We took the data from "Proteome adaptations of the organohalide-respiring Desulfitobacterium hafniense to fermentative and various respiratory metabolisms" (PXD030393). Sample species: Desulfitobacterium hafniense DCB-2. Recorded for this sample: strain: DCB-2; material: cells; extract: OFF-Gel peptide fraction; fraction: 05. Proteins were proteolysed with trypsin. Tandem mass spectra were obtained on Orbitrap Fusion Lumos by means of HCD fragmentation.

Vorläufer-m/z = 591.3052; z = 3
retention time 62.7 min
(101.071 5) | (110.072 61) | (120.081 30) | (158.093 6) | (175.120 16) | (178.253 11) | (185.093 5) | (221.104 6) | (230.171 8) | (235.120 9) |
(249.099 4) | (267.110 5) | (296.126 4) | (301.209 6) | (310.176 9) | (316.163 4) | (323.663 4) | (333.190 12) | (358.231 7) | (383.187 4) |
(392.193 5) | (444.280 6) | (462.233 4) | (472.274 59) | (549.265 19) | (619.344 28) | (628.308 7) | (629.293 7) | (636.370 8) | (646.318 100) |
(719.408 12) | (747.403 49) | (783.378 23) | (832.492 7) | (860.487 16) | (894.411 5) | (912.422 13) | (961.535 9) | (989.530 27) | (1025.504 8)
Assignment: [TMT6plex]-AGNFQLEHPSQ[Deamidated]SAR [confident, 99%]
Molecular formula: C73[13C]4H119N22[15N]O25; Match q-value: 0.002; From protein: Ferredoxin (Dhaf_2795, B8FXA0); Residues: 467-480; Precursor neutral mass: 1770.894 Da; Order not shown by the fragments: S12-A13
Ion assignments:
immonium Q: 101.07
immonium H: 110.07
immonium F: 120.08
y1-NH3+: 158.09
y1+: 175.12
PS internal: 185.09
whole tag: 230.17
HP internal: 235.12
EH-H2O internal: 249.10
EH internal: 267.11
b1+: 301.21
y3-NH3+: 316.16
y6++: 323.66
y3+: 333.19
b2+: 358.23
y7-H2O++: 383.19
y7++: 392.19
a3+: 444.28
y4+: 462.23
b3+: 472.27
y5+: 549.27
b4+: 619.34
y6-H2O+: 628.31
y6-NH3+: 629.29
y6+: 646.32
a5+: 719.41
b5+: 747.40
y7+: 783.38
a6+: 832.49
b6+: 860.49
y8-H2O+: 894.41
y8+: 912.42
a7+: 961.54
b7+: 989.53
y9+: 1025.50